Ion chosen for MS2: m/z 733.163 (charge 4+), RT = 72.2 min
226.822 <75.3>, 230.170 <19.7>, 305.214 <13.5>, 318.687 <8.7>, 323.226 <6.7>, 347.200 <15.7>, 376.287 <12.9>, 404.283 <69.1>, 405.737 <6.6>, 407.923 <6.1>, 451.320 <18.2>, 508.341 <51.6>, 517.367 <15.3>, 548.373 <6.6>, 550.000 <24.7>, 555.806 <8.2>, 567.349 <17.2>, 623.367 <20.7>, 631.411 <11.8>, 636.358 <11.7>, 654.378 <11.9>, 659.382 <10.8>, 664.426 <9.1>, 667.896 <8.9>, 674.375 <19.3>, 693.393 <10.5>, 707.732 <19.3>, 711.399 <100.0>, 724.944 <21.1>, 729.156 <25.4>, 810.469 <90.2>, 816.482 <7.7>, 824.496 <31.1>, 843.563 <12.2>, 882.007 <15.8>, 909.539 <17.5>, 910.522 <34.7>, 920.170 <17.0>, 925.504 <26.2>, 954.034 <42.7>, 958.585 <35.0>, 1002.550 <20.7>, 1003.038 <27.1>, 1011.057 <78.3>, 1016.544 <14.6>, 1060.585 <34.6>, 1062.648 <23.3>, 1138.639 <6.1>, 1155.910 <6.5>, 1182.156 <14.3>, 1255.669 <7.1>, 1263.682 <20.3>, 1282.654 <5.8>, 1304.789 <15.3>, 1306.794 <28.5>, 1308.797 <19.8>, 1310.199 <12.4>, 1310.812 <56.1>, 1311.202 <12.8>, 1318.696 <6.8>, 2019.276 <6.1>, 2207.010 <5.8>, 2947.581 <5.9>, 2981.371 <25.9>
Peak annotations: 667.896 y9++ | 824.496 y12++ +TVL | 550.000 y12+++ | 882.007 y13++ +D | 910.522 y14++ +G | 954.034 y15++ +S | 636.358 y15+++ | 1011.057 y16++ +N | 674.375 y16+++ | 1060.585 y17++ +V | 1138.639 y19++ +GV | 1182.156 y20++ +S | 1263.682 y21++ +Y | 404.283 b1 +[TMTpro]-V | 567.349 b2 +Y | 654.378 b3 +S | 711.399 b4 +G | 810.469 b5 +V | 909.539 b6 +V | 1282.654 b10 | 659.382 y9-NH3++ | 1002.550 y16-NH3++ | 693.393 b4-H2O | 376.287 a1 | 305.214 tag ion
Putative IDs:
- [TMTpro]-VYSGVVNSGDTVLNSVK[TMTpro]AARER (0.99)
PTMs: a TMTpro tag on the N-terminus and a TMTpro tag on K17
Elemental formula: C114[13C]14H215N33[15N]4O40
Calculated mass: 2928.6278 Da
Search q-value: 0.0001
Neutral mass: 2928.623 Da
Stretches of unproven order: T11-L13, N14-R22

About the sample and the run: The protease used was trypsin. Run on Orbitrap Fusion Lumos.